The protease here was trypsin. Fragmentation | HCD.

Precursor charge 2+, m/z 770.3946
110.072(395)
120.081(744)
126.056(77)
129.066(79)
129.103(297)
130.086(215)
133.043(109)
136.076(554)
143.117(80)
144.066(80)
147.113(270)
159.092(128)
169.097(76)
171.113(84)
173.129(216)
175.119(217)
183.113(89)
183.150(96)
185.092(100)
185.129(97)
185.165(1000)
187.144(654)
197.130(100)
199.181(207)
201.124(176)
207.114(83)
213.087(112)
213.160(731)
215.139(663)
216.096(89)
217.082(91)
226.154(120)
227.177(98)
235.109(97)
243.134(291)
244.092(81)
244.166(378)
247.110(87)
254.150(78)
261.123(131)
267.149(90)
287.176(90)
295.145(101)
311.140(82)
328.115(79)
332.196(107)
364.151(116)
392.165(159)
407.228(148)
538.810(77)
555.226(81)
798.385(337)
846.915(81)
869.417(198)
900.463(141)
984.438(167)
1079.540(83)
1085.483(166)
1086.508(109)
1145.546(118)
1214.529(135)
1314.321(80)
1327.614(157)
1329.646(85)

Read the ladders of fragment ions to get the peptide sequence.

Since the precursor at m/z 770.3946 has charge 2+, its neutral mass is 1538.775 Da.

y ladder from the C-terminus, baseline water + proton = 19.018:
y1 147.113: +128.095 = K
y2 244.166: +97.053 = P
y3 407.228: +163.062 = Y
y 798.385: +391.157 = an open gap
y 869.417: +71.032 = A
y 984.438: +115.021 = D
y 1085.483: +101.045 = T
y 1214.529: +129.046 = E
y 1327.614: +113.085 = L/I
From the final y ion to the whole peptide (MH+): 212.17 = possibly L/I + V

These singly charged ions give only part of the sequence: <212.17>LETDA<391.157>YPK. Any L could be I.

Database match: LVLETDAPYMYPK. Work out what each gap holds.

LV accounts for the 212.17 gap (calc. 212.152).
PYM accounts for the 391.157 gap (calc. 391.157).
Total: 1538.769 Da calculated, 1538.775 Da from the precursor.

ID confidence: 99%
Ion assignments:
129.103	y1-H2O
130.086	y1-NH3
136.076	imm. Y
147.113	y1
185.165	a2
213.160	b2
226.154	y2-H2O
244.166	y2
392.165	int(PYM)
407.228	y3
555.226	int(PYMY)
798.385	y6
869.417	y7
984.438	y8
1085.483	y9
1214.529	y10
1327.614	y11